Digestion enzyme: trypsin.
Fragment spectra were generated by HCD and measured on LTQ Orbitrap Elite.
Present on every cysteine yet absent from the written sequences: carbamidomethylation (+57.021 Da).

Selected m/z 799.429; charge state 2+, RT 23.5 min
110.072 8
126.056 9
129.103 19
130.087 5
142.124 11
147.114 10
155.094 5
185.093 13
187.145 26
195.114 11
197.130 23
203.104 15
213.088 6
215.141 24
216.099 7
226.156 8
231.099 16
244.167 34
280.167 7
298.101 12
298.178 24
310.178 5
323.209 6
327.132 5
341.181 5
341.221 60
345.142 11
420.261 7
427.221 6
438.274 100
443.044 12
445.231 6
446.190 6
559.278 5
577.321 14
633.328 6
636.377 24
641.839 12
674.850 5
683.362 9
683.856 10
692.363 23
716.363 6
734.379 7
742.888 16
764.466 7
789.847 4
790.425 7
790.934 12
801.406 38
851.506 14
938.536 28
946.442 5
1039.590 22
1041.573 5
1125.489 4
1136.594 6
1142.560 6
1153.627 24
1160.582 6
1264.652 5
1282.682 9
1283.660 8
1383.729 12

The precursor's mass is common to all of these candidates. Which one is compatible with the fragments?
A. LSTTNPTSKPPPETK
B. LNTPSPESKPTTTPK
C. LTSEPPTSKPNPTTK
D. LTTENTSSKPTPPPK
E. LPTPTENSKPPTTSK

Final answer: D, LTTENTSSKPTPPPK. Count the b and y ions that match: 2 for A, 3 for B, 5 for C, 20 for D and 2 for E.

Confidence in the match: almost certain, 99%
What each peak is: y1 = 147.114, y2 = 244.167, y3 = 341.221, y4 = 438.274, y6 = 636.377, y7 = 764.466, y8 = 851.506, y9 = 938.536, y10 = 1039.590, y11 = 1153.627, y11(2+) = 577.321, y12 = 1282.682, y12(2+) = 641.839, y13 = 1383.729, y13(2+) = 692.363, y14(2+) = 742.888, b2 = 215.141, b4 = 445.231, b5 = 559.278, b11 = 1160.582, y1-H2O = 129.103, y1-NH3 = 130.087, y2-H2O = 226.156, y3-H2O = 323.209, y4-H2O = 420.261, y11-NH3 = 1136.594, y12-H2O = 1264.652, y12-NH3(2+) = 633.328, y13-H2O(2+) = 683.362, y13-NH3(2+) = 683.856, y14-NH3(2+) = 734.379, b2-H2O = 197.130, b3-H2O = 298.178, b4-H2O = 427.221, a2 = 187.145, prec-H2O(2+) = 790.425, int TT-H2O = 185.093, int PP = 195.114, int TT = 203.104, int TE-H2O = 213.088, int NT = 216.099, int TE = 231.099, int TEN-H2O = 327.132, int TEN = 345.142, int TTEN = 446.190, prec-H2O(2+) iso1 = 790.934